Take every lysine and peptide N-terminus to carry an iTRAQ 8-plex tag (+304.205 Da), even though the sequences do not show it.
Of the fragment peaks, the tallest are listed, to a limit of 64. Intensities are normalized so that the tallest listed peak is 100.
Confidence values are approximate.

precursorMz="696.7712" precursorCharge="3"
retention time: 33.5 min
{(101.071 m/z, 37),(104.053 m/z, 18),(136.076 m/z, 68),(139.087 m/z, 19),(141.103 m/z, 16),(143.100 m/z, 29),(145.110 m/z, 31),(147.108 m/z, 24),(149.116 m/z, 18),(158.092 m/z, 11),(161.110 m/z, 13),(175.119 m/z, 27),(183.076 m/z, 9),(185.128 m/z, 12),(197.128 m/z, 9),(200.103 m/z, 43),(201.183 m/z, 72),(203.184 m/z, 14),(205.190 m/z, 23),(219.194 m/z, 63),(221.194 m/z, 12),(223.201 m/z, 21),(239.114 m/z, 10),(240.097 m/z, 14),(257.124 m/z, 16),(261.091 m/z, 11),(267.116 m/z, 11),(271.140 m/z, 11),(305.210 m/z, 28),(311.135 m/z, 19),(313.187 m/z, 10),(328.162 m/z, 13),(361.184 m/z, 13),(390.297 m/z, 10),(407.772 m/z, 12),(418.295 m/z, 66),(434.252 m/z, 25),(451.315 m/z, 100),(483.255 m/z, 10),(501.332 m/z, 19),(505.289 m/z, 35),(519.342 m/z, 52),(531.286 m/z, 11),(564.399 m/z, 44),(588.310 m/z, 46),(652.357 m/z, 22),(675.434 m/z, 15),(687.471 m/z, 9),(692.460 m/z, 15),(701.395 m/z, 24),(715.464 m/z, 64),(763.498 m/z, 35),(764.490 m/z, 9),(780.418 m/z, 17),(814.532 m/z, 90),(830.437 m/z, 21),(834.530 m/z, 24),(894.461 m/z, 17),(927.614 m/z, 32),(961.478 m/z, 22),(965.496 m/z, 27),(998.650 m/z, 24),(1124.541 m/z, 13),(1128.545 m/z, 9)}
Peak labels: y1 +K at 451.315 | y2 +L at 564.399 | y3 +Q at 692.460 | y4 +A at 763.498 | y5 +A at 834.530 | b1 +L at 418.295 | b2 +T at 519.342 | b4 +PV at 715.464 | b5 +V at 814.532 | b6 +L at 927.614 | b7 +A at 998.650 | y3-17 at 675.434 | b2-18 at 501.332 | a1 at 390.297 | a4 at 687.471 | int(QAA) at 271.140 | int(LAQ) at 313.187 | int(AQQ) at 328.162 | imm(Q) at 101.071 | tag ion at 305.210
Rank 1: LTPVVLAQQAAQLK
Conf.: very strong
Next best: n/a
PTMs: only the fixed ones
Elemental formula: C81[13C]14H166N24[15N]2O25
Monoisotopic mass: 2087.2928 Da
Precursor error: -0.5 ppm
Matched intensity: 42%
Bonds covered: 11 of 13
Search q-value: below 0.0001
Observed mass: 2087.292 Da
Residues the ladder does not order: P3-V4

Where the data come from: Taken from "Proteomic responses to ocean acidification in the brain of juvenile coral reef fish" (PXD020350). Sample species: Acanthochromis polyacanthus. Conditions of this sample: material: whole brain; time: juvenile, 5 weeks old; extract: protein, tryptic peptides, SCX fractionated; mixed channels: control and elevated CO2 (short-term, long-term, inter-generational) for sensitive and tolerant parental phenotypes. Peptides were generated by digestion with trypsin. Mass spectrometer used: Q Exactive HF.